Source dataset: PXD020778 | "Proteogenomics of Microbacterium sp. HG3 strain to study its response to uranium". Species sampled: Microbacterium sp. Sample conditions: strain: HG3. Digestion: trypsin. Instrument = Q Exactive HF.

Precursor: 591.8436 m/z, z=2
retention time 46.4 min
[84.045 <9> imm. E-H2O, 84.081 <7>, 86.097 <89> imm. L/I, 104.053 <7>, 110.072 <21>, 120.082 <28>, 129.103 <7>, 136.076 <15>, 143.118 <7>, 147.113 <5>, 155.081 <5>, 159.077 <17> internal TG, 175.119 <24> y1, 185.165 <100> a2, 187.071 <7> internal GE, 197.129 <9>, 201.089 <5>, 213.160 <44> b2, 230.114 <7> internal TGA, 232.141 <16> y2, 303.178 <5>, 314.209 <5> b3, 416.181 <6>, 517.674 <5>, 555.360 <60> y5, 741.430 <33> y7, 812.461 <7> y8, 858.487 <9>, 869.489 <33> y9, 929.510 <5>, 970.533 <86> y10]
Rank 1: LVTGAGEPLLGR
Certainty: confident, 99%
PTMs: none; Calculated mass: 1181.6768 Da; Explained intensity: 79%; Backbone bonds with an ion: 7 of 11; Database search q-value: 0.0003